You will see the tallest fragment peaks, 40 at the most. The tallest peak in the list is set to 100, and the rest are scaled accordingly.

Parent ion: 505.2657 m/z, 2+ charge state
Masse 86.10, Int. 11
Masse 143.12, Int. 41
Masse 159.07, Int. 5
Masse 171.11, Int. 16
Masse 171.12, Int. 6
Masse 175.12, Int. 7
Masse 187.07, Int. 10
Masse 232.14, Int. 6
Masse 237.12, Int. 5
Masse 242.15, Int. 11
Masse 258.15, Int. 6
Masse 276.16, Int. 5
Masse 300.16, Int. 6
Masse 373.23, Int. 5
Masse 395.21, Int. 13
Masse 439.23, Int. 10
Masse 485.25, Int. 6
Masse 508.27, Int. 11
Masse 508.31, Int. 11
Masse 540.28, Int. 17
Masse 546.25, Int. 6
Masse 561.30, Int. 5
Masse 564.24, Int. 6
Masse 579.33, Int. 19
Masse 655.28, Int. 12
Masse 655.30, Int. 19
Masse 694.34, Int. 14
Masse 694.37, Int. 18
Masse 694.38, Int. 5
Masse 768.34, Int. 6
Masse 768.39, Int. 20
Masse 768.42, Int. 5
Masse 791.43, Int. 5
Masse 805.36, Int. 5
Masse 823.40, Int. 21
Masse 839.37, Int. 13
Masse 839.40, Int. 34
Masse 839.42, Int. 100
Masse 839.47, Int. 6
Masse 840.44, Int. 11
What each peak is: 86.10 Imm-L/I, 143.12 a2, 242.15 b3, 258.15 y2-H2O, 276.16 y2, 300.16 internal ALD, 439.23 y3, 540.28 y4, 655.30 y5, 768.39 y6, 839.42 y7
Matches: {"AVALDTYEK": "99%"}
Chemical formula: C45H72N10O16
Precursor error: +4.0 ppm
Explained intensity: 45%
Protein match: Conserved oligomeric Golgi complex subunit 4 (COG4, Q9H9E3)
Residues: 435-443
Precursor neutral mass: 1008.517 Da

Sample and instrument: The material is from Homo sapiens. Protein digestion was performed with trypsin. Instrument = TripleTOF 5600.